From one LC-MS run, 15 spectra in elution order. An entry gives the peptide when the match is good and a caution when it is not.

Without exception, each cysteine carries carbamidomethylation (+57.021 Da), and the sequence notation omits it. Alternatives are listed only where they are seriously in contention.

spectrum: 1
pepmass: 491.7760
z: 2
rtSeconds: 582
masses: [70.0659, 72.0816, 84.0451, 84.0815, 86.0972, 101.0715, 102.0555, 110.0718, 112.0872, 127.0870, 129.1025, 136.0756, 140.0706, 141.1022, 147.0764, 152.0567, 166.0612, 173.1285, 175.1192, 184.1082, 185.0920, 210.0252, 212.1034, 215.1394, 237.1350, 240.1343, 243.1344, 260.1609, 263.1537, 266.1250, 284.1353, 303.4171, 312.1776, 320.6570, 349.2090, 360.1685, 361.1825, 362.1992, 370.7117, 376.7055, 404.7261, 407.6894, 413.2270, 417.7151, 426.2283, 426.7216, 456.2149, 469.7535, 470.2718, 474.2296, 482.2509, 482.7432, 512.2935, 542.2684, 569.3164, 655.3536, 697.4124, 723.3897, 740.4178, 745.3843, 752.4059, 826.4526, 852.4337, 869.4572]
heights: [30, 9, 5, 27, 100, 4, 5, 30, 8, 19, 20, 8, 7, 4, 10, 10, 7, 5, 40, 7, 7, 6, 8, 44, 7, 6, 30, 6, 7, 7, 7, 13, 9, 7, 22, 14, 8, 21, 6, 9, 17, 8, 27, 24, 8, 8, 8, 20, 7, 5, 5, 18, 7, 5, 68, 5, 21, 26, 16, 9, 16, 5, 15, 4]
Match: IEK[+43.0058]GVTHR, 90%
Annotated peaks:
Imm-V 72.0816
Imm-E-18 84.0451
Imm-L/I 86.0972
Imm-E 102.0555
Imm-H 110.0718
Imm-R-17 112.0872
y1 175.1192
a2 215.1394
b2 243.1344
y2 312.1776
y6-17^2+ 362.1992
y6^2+ 370.7117
y3 413.2270
y7-18^2+ 426.2283
y7-17^2+ 426.7216
y4 512.2935
y5 569.3164
y6-17 723.3897
y6 740.4178
y7-17 852.4337
y7 869.4572

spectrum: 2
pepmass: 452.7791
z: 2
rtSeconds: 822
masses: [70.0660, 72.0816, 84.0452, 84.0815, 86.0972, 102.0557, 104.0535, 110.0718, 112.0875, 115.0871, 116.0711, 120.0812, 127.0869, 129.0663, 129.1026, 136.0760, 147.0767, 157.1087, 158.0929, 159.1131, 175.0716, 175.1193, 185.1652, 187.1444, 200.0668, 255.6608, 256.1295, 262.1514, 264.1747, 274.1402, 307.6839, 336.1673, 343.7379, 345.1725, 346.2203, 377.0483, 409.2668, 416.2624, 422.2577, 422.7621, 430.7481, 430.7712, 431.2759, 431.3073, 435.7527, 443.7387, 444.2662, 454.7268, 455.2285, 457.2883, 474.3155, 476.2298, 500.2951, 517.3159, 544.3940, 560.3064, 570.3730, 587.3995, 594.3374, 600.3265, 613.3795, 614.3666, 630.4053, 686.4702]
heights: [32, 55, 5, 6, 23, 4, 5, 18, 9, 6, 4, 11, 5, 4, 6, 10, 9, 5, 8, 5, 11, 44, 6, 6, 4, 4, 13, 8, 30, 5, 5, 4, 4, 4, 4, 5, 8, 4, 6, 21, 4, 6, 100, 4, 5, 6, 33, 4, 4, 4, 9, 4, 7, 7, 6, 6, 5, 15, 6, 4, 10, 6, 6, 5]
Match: none found

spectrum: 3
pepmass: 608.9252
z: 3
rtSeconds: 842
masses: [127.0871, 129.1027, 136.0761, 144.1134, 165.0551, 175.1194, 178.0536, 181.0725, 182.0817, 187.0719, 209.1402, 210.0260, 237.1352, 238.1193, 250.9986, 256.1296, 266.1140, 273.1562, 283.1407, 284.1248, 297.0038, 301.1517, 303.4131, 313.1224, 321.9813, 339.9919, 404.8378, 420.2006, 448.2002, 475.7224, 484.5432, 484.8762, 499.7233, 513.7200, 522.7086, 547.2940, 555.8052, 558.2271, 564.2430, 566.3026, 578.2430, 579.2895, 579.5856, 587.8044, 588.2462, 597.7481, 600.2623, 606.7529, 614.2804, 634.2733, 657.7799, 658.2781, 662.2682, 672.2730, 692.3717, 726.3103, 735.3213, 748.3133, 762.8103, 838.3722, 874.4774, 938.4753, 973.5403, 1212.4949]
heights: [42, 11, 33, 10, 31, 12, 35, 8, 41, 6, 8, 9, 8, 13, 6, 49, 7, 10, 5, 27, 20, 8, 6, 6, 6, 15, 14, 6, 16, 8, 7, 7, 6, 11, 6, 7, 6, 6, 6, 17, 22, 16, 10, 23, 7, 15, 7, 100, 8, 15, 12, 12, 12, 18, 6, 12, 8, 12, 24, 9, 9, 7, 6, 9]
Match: [+43.0058]-KEPAGGHGHSHGMEGMY, 25% or K[+43.0058]EPAGGHGHSHGMEGMY, 15% or none of these, 60%
Annotated peaks under the best match:
Imm-Y 136.0761
a1 144.1134
y1 182.0817
a2 273.1562
b2-18 283.1407
b2-17 284.1248
b2 301.1517
y2 313.1224
b15-17^2+ 748.3133
y15^2+ 762.8103

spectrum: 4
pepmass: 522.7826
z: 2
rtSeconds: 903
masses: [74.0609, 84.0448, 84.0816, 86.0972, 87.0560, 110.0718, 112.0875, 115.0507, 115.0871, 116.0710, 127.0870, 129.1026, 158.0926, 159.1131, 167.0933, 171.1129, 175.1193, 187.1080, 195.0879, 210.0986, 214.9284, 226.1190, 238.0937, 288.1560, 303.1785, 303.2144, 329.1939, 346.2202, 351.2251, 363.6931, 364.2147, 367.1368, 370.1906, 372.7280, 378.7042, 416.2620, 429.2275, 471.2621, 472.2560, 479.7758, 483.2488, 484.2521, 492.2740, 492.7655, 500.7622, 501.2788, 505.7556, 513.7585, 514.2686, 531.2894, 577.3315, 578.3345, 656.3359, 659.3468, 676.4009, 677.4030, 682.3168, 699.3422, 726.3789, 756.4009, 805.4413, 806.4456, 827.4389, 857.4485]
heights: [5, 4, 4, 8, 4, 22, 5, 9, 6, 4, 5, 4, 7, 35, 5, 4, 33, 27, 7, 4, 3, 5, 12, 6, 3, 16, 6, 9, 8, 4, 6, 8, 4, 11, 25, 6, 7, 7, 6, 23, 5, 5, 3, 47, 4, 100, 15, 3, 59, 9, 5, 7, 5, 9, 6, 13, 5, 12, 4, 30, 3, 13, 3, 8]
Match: SVTPQDIQR as its M+1 isotope, 99%
Annotated peaks:
Imm-T 74.0609
Imm-Q-17 84.0448
Imm-L/I 86.0972
Imm-R-17 112.0875
y1-17 158.0926
a2 159.1131
y1 175.1193
b2 187.1080
b3 288.1560
y2 303.1785
y6-17^2+ 370.1906
y6^2+ 378.7042
y3 416.2620
y7^2+ 429.2275
y4 531.2894
y5 659.3468
y6 756.4009
y7 857.4485

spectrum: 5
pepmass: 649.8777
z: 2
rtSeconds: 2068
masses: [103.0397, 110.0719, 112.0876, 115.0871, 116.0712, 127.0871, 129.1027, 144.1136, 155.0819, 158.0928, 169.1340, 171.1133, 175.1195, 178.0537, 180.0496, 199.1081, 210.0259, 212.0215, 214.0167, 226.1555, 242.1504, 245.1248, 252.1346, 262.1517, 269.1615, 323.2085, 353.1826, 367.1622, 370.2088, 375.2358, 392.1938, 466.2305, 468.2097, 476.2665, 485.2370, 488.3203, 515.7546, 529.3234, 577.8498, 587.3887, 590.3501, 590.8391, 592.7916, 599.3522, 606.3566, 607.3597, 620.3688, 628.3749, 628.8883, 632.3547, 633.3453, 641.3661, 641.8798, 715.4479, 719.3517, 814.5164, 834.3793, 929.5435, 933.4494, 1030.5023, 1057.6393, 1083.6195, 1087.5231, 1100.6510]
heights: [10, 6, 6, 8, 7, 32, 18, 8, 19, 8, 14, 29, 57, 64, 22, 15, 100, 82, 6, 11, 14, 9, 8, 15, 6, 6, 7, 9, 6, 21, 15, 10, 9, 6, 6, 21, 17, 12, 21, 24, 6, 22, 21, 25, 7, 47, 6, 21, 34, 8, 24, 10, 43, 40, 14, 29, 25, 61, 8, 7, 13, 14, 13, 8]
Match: [+43.0058]-TPKDVQVILSR, 50% or TPK[+43.0058]DVQVILSR, 35%
Annotated peaks under the best match:
Imm-R-17 112.0876
y1-17 158.0928
y1 175.1195
y2-17 245.1248
y2 262.1517
b3-17 353.1826
b3 370.2088
y3 375.2358
b4-17 468.2097
b4 485.2370
y4 488.3203
y9^2+ 529.3234
y10^2+ 577.8498
y5 587.3887
p-17^2+ 641.3661
y6 715.4479
y7 814.5164
y8 929.5435
y9 1057.6393

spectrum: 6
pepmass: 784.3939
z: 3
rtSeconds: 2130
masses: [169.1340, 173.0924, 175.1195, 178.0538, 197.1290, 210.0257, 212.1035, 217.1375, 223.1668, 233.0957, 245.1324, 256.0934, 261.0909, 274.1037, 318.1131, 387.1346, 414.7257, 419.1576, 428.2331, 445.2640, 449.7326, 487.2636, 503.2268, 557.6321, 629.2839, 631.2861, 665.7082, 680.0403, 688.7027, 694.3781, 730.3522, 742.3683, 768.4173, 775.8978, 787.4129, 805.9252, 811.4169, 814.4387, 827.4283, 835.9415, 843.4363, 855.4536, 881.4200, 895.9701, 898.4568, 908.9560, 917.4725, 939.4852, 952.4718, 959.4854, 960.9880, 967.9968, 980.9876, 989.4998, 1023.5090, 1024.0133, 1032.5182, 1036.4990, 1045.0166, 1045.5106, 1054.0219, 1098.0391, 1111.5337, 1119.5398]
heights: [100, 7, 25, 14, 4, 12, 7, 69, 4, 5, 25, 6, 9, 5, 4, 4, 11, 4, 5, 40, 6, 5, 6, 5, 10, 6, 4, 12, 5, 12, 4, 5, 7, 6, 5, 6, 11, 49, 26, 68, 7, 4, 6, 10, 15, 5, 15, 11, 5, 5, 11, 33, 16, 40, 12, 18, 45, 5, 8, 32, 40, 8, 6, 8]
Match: LMEGSYPNYQQVIPK[+43.0058]DGGRR, 80% or none of these, 20%
Annotated peaks:
y1 175.1195
int PN 212.1035
a2 217.1375
int ME-28 233.0957
b2 245.1324
int EGS-18 256.0934
int ME 261.0909
int EGS 274.1037
int MEG 318.1131
y7^2+ 414.7257
y4-17 428.2331
y4 445.2640
int PNYQ 503.2268
int PNYQQ 631.2861
int PNYQQV 730.3522
y13^2+ 787.4129
y7-17 811.4169
y14-17^2+ 827.4283
y14^2+ 835.9415
y15-17^2+ 908.9560
y15^2+ 917.4725
y16-17^2+ 952.4718
y16^2+ 960.9880
y17-17^2+ 980.9876
y17^2+ 989.4998
y18-18^2+ 1045.0166
y18-17^2+ 1045.5106
y18^2+ 1054.0219
y19^2+ 1119.5398

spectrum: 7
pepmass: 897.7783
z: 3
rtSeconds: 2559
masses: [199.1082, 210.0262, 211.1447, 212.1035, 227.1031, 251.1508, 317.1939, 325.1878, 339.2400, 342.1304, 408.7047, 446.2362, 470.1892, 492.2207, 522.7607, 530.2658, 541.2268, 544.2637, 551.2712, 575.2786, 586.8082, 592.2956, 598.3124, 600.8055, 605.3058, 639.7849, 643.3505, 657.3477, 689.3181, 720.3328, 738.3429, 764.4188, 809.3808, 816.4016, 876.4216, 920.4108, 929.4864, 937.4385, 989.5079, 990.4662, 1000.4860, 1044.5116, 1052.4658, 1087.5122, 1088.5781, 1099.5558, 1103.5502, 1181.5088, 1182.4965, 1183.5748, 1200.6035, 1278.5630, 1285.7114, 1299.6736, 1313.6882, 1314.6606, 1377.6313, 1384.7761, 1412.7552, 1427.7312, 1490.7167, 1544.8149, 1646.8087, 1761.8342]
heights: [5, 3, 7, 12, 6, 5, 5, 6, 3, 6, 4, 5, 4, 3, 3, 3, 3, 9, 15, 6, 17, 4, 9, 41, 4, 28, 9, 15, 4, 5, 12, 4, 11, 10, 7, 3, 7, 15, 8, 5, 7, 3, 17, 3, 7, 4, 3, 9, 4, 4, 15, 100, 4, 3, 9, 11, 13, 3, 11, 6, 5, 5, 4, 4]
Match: LPNPGEAHIN[+0.9840]GVIVPEDQAYEEAAR as its M+1 isotope, 90%
Annotated peaks:
int PE-28 199.1082
b2 211.1447
int PN 212.1035
int PE 227.1031
int HI 251.1508
y3 317.1939
b3 325.1878
int PED 342.1304
b8^2+ 408.7047
y4 446.2362
int PEDQ 470.1892
int PGEAH 492.2207
b10^2+ 522.7607
int PEDQA 541.2268
b11^2+ 551.2712
y5 575.2786
b12-17^2+ 592.2956
b12^2+ 600.8055
int PGEAHI 605.3058
y11^2+ 639.7849
b13^2+ 657.3477
y12^2+ 689.3181
y6-18 720.3328
y6 738.3429
y7 809.3808
b8 816.4016
y8-17 920.4108
b9 929.4864
y8 937.4385
b10 1044.5116
y9 1052.4658
y10 1181.5088
y22^2+ 1183.5748
b12 1200.6035
y11 1278.5630
b13 1313.6882
y12 1377.6313
b14 1412.7552
y13 1490.7167
y15 1646.8087
y16 1761.8342

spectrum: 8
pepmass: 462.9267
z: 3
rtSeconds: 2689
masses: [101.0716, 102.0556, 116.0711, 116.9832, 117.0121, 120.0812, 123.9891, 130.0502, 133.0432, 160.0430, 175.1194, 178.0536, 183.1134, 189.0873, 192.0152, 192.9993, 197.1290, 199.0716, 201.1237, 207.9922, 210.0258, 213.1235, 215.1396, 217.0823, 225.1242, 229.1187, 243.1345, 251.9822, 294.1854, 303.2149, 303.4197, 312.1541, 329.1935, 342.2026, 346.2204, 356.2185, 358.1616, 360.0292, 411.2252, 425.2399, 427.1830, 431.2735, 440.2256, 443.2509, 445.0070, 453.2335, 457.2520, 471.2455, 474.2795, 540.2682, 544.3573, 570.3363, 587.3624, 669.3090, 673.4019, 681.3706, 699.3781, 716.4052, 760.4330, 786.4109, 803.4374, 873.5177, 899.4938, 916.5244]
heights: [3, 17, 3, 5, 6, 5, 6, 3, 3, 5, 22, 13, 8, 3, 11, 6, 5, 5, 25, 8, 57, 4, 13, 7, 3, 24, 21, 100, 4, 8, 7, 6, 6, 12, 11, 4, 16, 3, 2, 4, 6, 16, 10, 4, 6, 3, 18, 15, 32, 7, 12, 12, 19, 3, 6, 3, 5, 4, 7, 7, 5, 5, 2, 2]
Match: LDLELSELQK[+43.0058]R, 90%
Annotated peaks:
Imm-Q 101.0716
Imm-E 102.0556
y1 175.1194
a2 201.1237
b2 229.1187
y4^2+ 294.1854
y2-17 329.1935
b3 342.2026
y2 346.2204
int LEL 356.2185
int DLE 358.1616
a4 443.2509
b4-18 453.2335
p-17^3+ 457.2520
b4 471.2455
y3 474.2795
y4-17 570.3363
y4 587.3624
y5-17 699.3781
y5 716.4052
y6-17 786.4109
y6 803.4374
y7-17 899.4938
y7 916.5244

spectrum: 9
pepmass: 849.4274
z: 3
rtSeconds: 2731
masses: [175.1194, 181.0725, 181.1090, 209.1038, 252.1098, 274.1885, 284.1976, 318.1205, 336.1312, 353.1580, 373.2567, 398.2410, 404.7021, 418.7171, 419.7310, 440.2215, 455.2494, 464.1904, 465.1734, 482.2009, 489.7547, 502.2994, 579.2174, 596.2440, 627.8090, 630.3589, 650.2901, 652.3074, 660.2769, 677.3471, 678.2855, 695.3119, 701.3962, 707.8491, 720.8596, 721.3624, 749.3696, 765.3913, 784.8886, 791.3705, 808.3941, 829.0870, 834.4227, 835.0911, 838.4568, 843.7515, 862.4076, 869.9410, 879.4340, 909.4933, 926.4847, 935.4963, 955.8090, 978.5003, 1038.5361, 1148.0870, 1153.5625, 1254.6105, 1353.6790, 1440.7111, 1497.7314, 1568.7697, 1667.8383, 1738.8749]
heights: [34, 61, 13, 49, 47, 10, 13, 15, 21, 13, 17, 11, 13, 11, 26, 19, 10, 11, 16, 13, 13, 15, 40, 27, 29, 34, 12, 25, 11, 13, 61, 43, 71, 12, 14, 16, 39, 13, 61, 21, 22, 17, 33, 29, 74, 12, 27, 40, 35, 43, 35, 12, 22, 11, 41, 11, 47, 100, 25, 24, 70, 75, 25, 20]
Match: [+43.0058]-HATENVLAVAGSVTDEAHAQEVVR, 90%
Annotated peaks:
y1 175.1194
b1 181.0725
int AH-28 181.1090
int AH 209.1038
b2 252.1098
y2 274.1885
int VLA 284.1976
b3 353.1580
y3 373.2567
int NVLA 398.2410
b7^2+ 404.7021
y7^2+ 419.7310
b8^2+ 440.2215
y8^2+ 455.2494
b4-18 464.1904
b4 482.2009
b9^2+ 489.7547
y4 502.2994
b5-17 579.2174
b5 596.2440
y11^2+ 627.8090
y5 630.3589
y12^2+ 677.3471
b6-17 678.2855
b6 695.3119
y6 701.3962
y13^2+ 720.8596
y13^2+ M+1 721.3624
y14^2+ 749.3696
y15^2+ 784.8886
b7-17 791.3705
b7 808.3941
y16^2+ 834.4227
y7 838.4568
p-17^3+ 843.7515
b8-17 862.4076
y17^2+ 869.9410
b8 879.4340
y8 909.4933
y18^2+ 926.4847
b9 978.5003
y9 1038.5361
y22^2+ 1148.0870
y10 1153.5625
y11 1254.6105
y12 1353.6790
y13 1440.7111
y14 1497.7314
y15 1568.7697
y16 1667.8383
y17 1738.8749

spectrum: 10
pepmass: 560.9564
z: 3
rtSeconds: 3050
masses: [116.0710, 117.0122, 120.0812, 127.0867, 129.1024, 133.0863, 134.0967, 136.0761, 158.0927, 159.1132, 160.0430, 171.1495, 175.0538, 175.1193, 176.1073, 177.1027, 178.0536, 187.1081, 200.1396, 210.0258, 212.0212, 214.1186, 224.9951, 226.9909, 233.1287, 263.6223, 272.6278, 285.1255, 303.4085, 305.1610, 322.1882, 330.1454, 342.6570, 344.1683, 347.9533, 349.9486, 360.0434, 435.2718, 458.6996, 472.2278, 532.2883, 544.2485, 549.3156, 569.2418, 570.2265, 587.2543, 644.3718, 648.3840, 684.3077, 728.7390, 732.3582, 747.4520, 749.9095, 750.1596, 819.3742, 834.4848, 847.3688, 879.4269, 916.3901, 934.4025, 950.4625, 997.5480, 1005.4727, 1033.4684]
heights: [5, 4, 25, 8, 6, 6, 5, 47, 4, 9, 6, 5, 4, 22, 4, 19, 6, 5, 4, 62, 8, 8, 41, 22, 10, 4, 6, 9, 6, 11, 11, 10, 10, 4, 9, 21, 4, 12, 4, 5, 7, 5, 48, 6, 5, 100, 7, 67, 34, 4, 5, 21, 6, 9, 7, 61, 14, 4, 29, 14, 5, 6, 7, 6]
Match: [+43.0058]-GSRQDPYSVVNIFR, 85% or none of these, 15%
Annotated peaks:
Imm-F 120.0812
Imm-Y 136.0761
y1-17 158.0927
int SV-28 159.1132
y1 175.1193
int SV 187.1081
int VN 214.1186
b5-18^2+ 285.1255
y2-17 305.1610
y2 322.1882
b6^2+ 342.6570
b3 344.1683
y3 435.2718
b8-18^2+ 458.6996
b4 472.2278
y4-17 532.2883
y4 549.3156
b5-18 569.2418
b5-17 570.2265
b5 587.2543
y5 648.3840
b6 684.3077
y6 747.4520
a7 819.3742
y7 834.4848
b7 847.3688
b8-18 916.3901
b8 934.4025
y8 997.5480
a9 1005.4727
b9 1033.4684

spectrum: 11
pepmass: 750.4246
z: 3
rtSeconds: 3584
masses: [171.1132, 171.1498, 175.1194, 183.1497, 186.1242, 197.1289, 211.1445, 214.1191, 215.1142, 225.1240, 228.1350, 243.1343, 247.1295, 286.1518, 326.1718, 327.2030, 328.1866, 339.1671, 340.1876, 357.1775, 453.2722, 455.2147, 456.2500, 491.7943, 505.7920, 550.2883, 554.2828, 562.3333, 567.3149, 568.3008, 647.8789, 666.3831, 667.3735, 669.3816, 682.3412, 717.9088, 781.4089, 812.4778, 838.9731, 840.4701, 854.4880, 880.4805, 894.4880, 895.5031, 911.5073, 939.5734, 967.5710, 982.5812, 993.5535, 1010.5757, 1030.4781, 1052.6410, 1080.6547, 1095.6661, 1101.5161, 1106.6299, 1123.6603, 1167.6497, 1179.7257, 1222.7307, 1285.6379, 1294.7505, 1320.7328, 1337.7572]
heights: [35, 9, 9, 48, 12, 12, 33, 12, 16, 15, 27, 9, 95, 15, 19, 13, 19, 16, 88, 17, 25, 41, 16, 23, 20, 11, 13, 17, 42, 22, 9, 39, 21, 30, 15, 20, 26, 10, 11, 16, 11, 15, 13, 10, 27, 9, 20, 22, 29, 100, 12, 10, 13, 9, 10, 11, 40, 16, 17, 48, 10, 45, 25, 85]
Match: AVAGLRDK[+43.0058]GVIVDPIELNVVE, 60% or [+43.0058]-AVAGLRDKGVIVDPIELNVVE, 25% or none of these, 15%
Annotated peaks under the best match:
b2 171.1132
int PI-28 183.1497
int NV-28 186.1242
int PI 211.1445
int NV 214.1191
int IE-18 225.1240
int LN 228.1350
int IE 243.1343
y2 247.1295
int DPI 326.1718
int LNV 327.2030
y3-18 328.1866
int ELN-18 339.1671
int PIE 340.1876
int ELN 357.1775
int PIEL 453.2722
int DPIE 455.2147
int ELNV 456.2500
b10^2+ 505.7920
b11^2+ 562.3333
int PIELN 567.3149
int PIELNV 666.3831
b13^2+ 669.3816
b14^2+ 717.9088
b16^2+ 838.9731
b8 854.4880
b9-17 894.4880
b9 911.5073
a10 982.5812
b10-17 993.5535
b10 1010.5757
a11 1095.6661
b11-17 1106.6299
b11 1123.6603
b12 1222.7307
b13-17 1320.7328
b13 1337.7572

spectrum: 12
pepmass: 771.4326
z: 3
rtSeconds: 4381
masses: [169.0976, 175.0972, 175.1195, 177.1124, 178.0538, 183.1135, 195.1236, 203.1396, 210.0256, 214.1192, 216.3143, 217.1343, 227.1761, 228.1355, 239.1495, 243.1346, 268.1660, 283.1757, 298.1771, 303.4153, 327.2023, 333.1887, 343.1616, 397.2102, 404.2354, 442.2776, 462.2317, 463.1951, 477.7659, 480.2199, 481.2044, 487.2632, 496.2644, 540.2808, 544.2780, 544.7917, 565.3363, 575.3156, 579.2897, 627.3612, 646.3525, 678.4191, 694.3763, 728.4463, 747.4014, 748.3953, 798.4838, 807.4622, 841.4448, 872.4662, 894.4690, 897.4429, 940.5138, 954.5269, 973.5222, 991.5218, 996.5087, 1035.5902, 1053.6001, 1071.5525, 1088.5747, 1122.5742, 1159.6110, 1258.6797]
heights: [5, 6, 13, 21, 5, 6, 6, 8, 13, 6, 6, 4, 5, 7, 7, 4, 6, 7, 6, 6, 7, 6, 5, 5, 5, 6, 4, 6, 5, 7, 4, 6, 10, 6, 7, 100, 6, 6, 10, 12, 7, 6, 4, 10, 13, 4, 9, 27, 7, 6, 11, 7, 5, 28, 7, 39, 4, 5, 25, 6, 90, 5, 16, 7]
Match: LPLSPAVEFVVAPPFTALESAR as its M+1 isotope, 98%
Annotated peaks:
int PA 169.0976
y1 175.1195
int LE 243.1346
int PAV 268.1660
int PLS 298.1771
y3 333.1887
int PAVE 397.2102
y4 462.2317
y9-18^2+ 487.2632
y9^2+ 496.2644
int PAVEF 544.2780
y10^2+ 544.7917
int PLSPAV 565.3363
y5 575.3156
y6 646.3525
b7 678.4191
y7 747.4014
b8 807.4622
y8 894.4690
b9 954.5269
y9 991.5218
b10-18 1035.5902
b10 1053.6001
y10-17 1071.5525
y10 1088.5747
y11 1159.6110
y12 1258.6797

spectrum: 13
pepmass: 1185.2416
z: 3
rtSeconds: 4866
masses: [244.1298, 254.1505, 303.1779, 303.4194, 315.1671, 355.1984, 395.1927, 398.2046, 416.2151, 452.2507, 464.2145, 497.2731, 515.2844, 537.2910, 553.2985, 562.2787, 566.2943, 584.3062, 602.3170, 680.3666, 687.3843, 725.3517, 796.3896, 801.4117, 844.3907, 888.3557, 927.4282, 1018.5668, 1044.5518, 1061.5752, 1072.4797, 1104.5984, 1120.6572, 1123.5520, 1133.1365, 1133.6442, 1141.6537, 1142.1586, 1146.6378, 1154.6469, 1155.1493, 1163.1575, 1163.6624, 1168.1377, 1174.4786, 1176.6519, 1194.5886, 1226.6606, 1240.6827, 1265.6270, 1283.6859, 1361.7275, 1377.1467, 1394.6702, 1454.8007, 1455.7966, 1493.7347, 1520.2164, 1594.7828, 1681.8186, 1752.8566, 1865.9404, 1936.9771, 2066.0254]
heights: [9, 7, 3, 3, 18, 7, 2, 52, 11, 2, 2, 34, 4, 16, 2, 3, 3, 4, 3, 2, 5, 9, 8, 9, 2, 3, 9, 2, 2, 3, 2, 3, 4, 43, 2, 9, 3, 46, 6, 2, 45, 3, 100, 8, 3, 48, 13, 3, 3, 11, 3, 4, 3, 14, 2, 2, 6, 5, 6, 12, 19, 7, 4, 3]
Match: [+43.0058]-TVATVSQASENDLEEAIASTVEAAPVMAGMPGHAR, 80% or none of these, 20%
Annotated peaks:
b2 244.1298
b3 315.1671
b4-18 398.2046
b4 416.2151
y9^2+ 464.2145
b5-18 497.2731
b5 515.2844
y5 537.2910
y11^2+ 562.2787
b6-18 584.3062
b6 602.3170
y7 725.3517
y8 796.3896
b8 801.4117
y9 927.4282
y11 1123.5520
y12 1194.5886
y13 1265.6270
y27^2+ 1377.1467
y14 1394.6702
y15 1493.7347
y30^2+ 1520.2164
y16 1594.7828
y17 1681.8186
y18 1752.8566
y19 1865.9404
y20 1936.9771
y21 2066.0254

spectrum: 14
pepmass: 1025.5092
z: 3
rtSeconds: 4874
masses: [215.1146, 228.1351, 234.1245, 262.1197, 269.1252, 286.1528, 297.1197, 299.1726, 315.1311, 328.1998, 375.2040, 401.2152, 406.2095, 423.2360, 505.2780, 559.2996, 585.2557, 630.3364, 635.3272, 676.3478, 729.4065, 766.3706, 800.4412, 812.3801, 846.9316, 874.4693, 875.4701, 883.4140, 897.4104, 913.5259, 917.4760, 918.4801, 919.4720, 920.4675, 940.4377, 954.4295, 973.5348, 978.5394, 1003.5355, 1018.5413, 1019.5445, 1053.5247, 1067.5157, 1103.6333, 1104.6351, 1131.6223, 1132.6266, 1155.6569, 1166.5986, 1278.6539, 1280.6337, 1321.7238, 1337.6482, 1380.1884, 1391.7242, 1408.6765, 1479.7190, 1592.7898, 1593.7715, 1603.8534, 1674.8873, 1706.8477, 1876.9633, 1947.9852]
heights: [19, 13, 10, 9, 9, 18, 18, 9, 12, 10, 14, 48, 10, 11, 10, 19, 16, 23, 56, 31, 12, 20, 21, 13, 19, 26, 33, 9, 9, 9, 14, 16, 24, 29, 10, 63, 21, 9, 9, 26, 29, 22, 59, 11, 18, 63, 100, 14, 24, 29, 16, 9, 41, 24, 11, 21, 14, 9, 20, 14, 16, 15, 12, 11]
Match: EANPNGSLDNIAGILNAAGNVLGMMPHPER as its M+2 isotope, 45% or EANPN[+0.9840]GSLDNIAGILNAAGNVLGMMPHPER as its M+1 isotope, 45% or EANPNGSLDN[+0.9840]IAGILNAAGNVLGMMPHPER as its M+1 isotope, 5%
Annotated peaks under the best match:
int PNG 269.1252
y2-18 286.1528
b3-18 297.1197
int NIA 299.1726
b3 315.1311
y3 401.2152
y5 635.3272
y6 766.3706
y7 897.4104
y8 954.4295
y9 1067.5157
y10 1166.5986
y11 1280.6337
y12 1337.6482
y13 1408.6765
b16 1593.7715
y16 1706.8477
y18 1876.9633
y19 1947.9852

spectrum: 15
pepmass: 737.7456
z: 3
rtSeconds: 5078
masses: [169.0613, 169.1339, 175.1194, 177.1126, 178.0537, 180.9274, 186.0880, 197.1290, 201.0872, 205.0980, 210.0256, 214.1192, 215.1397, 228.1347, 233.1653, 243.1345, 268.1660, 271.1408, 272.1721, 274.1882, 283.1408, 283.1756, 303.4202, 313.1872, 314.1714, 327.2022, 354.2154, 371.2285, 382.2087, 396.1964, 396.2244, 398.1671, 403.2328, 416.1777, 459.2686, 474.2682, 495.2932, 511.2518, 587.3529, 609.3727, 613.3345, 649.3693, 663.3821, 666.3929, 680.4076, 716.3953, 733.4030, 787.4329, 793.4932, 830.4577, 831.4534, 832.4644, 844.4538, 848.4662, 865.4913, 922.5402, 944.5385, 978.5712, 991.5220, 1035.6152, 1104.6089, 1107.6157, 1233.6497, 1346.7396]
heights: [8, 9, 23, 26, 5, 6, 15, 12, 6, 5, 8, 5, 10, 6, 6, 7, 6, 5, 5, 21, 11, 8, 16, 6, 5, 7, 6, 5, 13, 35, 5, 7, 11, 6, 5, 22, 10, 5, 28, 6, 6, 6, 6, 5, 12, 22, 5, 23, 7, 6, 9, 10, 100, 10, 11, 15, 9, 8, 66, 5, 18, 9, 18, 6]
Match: ANPVIK[+43.0058]QAIEIFGAELAEVR, 90%
Annotated peaks:
b2-17 169.0613
int PV-28 169.1339
y1 175.1194
b2 186.0880
int PV 197.1290
int AE 201.0872
int FG 205.0980
int IE-28 215.1397
int IE 243.1345
y2 274.1882
b3 283.1408
int QAI 313.1872
int AIE 314.1714
a4 354.2154
b4 382.2087
y3 403.2328
y4 474.2682
b5 495.2932
y5 587.3529
int PVIK[+43.0058]Q 609.3727
b6-17 649.3693
b6 666.3929
int PVIK[+43.0058]QA 680.4076
y6 716.3953
y7 787.4329
y8 844.4538
b8-17 848.4662
b8 865.4913
b9 978.5712
y9 991.5220
y10 1104.6089
b10 1107.6157
y11 1233.6497
y12 1346.7396

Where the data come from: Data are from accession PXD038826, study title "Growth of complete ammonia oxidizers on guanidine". Derived from Candidatus Nitrospira inopinata. Enzyme used for proteolysis: trypsin. The fragmentation method was HCD, and the measurements were made on Q Exactive HF.